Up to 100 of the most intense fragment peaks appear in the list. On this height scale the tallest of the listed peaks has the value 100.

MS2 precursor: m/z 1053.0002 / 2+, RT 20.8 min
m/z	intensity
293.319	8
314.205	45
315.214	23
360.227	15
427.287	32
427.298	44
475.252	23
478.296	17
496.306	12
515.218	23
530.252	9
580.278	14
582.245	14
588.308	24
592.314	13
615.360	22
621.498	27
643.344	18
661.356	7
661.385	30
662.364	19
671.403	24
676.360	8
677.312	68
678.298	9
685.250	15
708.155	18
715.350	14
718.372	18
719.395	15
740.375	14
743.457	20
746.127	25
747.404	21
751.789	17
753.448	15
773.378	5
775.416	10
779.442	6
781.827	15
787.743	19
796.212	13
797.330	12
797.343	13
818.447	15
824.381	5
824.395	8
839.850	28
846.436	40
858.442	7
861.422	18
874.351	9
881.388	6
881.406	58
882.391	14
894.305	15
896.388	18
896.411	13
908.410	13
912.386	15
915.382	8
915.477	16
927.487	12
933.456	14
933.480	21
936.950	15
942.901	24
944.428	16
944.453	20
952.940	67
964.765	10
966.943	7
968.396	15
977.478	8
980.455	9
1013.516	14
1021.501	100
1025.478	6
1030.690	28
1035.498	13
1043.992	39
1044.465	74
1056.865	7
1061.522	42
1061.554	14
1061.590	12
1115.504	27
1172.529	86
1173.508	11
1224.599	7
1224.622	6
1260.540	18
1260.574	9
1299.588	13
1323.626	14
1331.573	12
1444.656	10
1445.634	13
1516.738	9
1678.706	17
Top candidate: TVLLSM[+15.9949]GGASGAYGFSDDAAAK
How sure: 99%
Elemental formula: C90H141N23O33S; Calculated monoisotopic mass: 2103.9783 Da; Error: +3.6 ppm; Share of listed intensity explained: 43%; Residues the ladder does not order: T1-V2, S5-M6, S16-D17, A19-K22
Peak annotations: 360.227 y4, 475.252 y5 +D, 677.312 y7 +SD, 824.381 y8 +F, 881.406 y9 +G, 1044.465 y10 +Y, 1115.504 y11 +A, 1172.529 y12 +G, 1444.656 y16, 1678.706 y18 +SM[+15.9949], 839.850 y18^2+, 896.388 y19^2+ +L, 952.940 y20^2+ +L, 314.205 b3 +TVL, 427.287 b4 +L, 661.356 b6 +SM[+15.9949], 718.372 b7 +G, 775.416 b8 +G, 846.436 b9 +A, 933.480 b10 +S, 1061.522 b12 +GA, 1224.599 b13 +Y, 944.428 y20-NH3^2+, 496.306 b5-H2O, 643.344 b6-H2O, 915.477 b10-H2O, 747.404 a8, 818.447 a9, 1043.992 prec-H2O^2+

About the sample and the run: The study covers Pichia kudriavzevii and Pichia kluyveri. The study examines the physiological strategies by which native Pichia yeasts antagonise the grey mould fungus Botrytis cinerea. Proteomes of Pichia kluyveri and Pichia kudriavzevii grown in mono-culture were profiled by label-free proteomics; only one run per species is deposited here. Tryptic peptides (200 ng) separated on nanoElute C18 column with 20-min gradient; timsTOF Pro 2, DDA-PASEF, m/z 100–1700, label-free; identification with PEAKS. Sample details: material: cells from culture; treatment: mono-culture. Proteolysis: trypsin. Instrument of acquisition: timsTOF Pro.